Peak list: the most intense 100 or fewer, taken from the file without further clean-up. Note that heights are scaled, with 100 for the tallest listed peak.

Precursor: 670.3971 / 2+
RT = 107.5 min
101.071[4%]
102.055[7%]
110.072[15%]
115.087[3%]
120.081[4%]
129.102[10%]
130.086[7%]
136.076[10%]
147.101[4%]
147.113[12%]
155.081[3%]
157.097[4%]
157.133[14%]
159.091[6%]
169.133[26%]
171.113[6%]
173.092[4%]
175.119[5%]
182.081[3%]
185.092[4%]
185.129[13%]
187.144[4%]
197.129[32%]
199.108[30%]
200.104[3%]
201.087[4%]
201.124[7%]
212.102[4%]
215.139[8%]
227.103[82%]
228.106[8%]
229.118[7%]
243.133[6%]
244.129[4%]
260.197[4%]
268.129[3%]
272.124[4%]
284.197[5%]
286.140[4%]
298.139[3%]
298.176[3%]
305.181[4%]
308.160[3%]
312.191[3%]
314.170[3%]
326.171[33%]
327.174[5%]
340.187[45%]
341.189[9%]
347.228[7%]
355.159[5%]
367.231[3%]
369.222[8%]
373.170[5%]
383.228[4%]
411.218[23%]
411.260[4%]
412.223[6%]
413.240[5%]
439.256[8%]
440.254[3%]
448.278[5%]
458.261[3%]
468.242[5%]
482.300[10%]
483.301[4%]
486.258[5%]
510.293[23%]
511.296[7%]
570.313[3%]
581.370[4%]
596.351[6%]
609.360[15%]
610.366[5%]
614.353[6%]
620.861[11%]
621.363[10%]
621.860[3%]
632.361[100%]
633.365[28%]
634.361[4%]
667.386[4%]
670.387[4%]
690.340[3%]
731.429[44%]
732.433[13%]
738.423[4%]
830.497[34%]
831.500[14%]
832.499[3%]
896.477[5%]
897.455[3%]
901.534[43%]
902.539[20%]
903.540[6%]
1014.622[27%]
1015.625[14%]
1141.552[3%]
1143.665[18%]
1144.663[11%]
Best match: VPELAVVPSTSLK
Probability: 99%
Alternatives: none close
Mods: none
Chemical formula: C61H106N14O19
Monoisotopic mass: 1338.7759 Da
Share of listed intensity explained: 82%
Protein: adenylate kinase (CHLRE_12g519950v5, A0A2K3D425)
Protein positions: 1462-1474
Protein's organism: Chlamydomonas reinhardtii
Measured neutral mass: 1338.780 Da
Fragment matches: 102.055 [imm(E)], 129.102 [y1-H2O], 130.086 [y1-NH3], 147.113 [y1], 157.097 [int. PS-CO], 157.133 [int. LA-CO], 169.133 [a2], 171.113 [int. AV], 185.092 [int. PS], 185.129 [int. LA], 197.129 [b2], 199.108 [int. PE-CO], 201.124 [int. SL], 215.139 [int. EL-CO], 227.103 [int. PE], 228.106 [int. PE iso1], 243.133 [int. EL], 260.197 [y2], 268.129 [int. PST-H2O], 284.197 [int. LAV], 286.140 [int. PST], 298.176 [a3], 308.160 [b3-H2O], 314.170 [int. ELA], 326.171 [b3], 327.174 [b3 iso1], 340.187 [int. PEL], 341.189 [int. PEL iso1], 347.228 [y3], 367.231 [int. AVVP], 373.170 [int. PSTS], 383.228 [int. VVPS], 411.260 [a4], 413.240 [int. ELAV], 439.256 [b4], 448.278 [y4], 482.300 [a5], 483.301 [a5 iso1], 486.258 [int. PSTSL], 510.293 [b5], 511.296 [b5 iso1], 581.370 [a6], 609.360 [b6], 610.366 [b6 iso1], 614.353 [y6-H2O], 620.861 [y12++], 621.363 [y12++ iso1], 621.860 [y12++ iso2], 632.361 [y6], 633.365 [y6 iso1], 731.429 [y7], 732.433 [y7 iso1], 830.497 [y8], 831.500 [y8 iso1], 832.499 [y8 iso2], 901.534 [y9], 902.539 [y9 iso1], 903.540 [y9 iso2], 1014.622 [y10], 1015.625 [y10 iso1], 1143.665 [y11], 1144.663 [y11 iso1]

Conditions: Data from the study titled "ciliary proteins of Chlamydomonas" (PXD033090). Sample organism: Chlamydomonas reinhardtii. The study asks how different transition zone proteins control the protein composition of cilia in Chlamydomonas reinhardtii. Cilia were isolated from wild type and three transition zone mutants (tctn1, cep290, nphp4) and profiled by label-free proteomics. Conditions of this sample: strain: 21gr (CC-1690, mt+); genotype: wild type; material: cilia. Proteolytic enzyme: trypsin. Recorded with HCD fragmentation (instrument: Q Exactive HF).